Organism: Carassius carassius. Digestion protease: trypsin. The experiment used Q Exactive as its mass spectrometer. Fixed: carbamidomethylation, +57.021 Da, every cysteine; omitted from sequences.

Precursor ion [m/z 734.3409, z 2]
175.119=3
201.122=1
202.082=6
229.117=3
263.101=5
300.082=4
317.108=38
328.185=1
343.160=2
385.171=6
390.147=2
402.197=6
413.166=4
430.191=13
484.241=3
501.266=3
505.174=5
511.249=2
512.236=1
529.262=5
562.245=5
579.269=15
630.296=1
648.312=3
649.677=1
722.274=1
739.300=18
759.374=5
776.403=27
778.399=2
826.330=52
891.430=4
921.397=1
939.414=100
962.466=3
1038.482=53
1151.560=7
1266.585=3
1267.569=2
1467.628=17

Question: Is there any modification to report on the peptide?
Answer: None to report.

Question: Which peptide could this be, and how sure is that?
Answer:
* SNDLVLSCPCFR, near certain

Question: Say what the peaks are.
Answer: 175.119 y1 +R, 579.269 y4 +PCF, 739.300 y5 +C, 826.330 y6 +S, 939.414 y7 +L, 1038.482 y8 +V, 1151.560 y9 +L, 1266.585 y10 +D, 202.082 b2 +SN, 317.108 b3 +D, 430.191 b4 +L, 529.262 b5 +V, 562.245 y4-NH3, 722.274 y5-NH3, 921.397 y7-H2O, 300.082 b3-NH3, 413.166 b4-NH3, 511.249 b5-H2O, 512.236 b5-NH3, 402.197 a4, 501.266 a5, 201.122 int. LS, 229.117 int. DL, 328.185 int. DLV, 343.160 int. NDL